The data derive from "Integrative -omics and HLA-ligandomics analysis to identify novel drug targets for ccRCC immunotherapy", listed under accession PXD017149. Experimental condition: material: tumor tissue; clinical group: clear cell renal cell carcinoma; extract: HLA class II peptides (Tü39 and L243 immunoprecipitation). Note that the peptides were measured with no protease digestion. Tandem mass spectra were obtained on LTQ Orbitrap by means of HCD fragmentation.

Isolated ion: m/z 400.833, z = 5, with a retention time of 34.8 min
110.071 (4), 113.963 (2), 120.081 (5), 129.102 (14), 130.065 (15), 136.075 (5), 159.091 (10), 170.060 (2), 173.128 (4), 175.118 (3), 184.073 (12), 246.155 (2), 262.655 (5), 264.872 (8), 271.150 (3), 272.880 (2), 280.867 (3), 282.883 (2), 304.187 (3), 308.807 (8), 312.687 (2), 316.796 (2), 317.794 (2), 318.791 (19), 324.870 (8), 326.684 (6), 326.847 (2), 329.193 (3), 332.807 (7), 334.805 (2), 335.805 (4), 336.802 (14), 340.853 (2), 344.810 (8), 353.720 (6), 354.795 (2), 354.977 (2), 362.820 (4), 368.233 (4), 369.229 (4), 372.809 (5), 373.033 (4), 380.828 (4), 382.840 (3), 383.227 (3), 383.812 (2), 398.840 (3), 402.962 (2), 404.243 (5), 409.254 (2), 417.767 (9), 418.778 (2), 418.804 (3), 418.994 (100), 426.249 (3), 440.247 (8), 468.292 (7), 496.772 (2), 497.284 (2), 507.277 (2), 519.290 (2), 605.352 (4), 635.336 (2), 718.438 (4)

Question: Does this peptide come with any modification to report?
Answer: Negative.

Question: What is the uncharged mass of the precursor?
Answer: 1999.129 Da, found by subtracting 1.00728 from the m/z and multiplying the difference by 5.

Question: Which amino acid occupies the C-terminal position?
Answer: The residue is lysine (K).

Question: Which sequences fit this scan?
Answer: RNPRQINWTVLYRRK (prob. 0.99)

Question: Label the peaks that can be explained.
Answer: y5²⁺ (368.233) | y6²⁺ (417.767) | y7²⁺ (468.292) | b2 (271.150) | b4²⁺ (262.655) | b5²⁺ (326.684) | b6²⁺ (383.227) | b7²⁺ (440.247) | y1-H2O (129.102) | y4-NH3 (605.352) | y5-NH3 (718.438) | y6-NH3²⁺ (409.254) | b4-NH3 (507.277) | b5-NH3 (635.336) | Imm-Y (136.075) | Imm-W (159.091)